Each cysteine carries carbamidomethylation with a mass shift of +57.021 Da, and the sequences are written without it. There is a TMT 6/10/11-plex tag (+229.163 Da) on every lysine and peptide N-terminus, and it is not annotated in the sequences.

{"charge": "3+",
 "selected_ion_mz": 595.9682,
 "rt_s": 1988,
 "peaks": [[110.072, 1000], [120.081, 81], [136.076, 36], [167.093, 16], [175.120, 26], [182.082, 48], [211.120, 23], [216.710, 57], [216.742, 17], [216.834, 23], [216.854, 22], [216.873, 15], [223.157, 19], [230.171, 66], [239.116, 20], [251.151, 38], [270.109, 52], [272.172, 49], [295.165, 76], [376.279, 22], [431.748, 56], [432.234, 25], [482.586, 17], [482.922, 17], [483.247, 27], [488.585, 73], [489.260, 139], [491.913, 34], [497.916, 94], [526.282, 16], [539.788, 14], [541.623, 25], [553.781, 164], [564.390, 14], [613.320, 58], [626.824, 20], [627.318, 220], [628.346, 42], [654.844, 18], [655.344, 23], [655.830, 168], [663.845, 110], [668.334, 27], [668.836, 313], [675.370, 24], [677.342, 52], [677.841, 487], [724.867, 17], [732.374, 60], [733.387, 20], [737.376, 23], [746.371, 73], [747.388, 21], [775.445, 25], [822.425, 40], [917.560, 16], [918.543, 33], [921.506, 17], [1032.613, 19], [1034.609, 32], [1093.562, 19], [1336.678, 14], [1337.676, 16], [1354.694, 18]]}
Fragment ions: 182.082 = y1; 295.165 = y2; 431.748 = b3++; 489.260 = b4++; 553.781 = b5++; 627.318 = b6++; 677.841 = b7++; 746.371 = b8++; 668.836 = b7-H2O++; 211.120 = internal TH-CO; 223.157 = internal HL-CO; 239.116 = internal TH; 251.151 = internal HL; 110.072 = imm. H; 120.081 = imm. F; 136.076 = imm. Y; 230.171 = cleaved tag
Best match: CKDDEFTHLY (prob. 0.99)
Calculated monoisotopic mass: 1784.8809 Da | Mass error: +1.0 ppm | Explained intensity: 64% | Backbone bonds with an ion: 7 of 9 | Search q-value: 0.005 | Taxon: Rattus norvegicus | Neutral mass: 1784.883 Da | Cleavage: one end was not made by the enzyme

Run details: Material from Rattus norvegicus was analysed. Sample details: material: adenohypophysis; multiplexed conditions: negative control and GnRH (gonadorelin) treated. The digest was prepared with trypsin. Instrument: Q Exactive HF, HCD.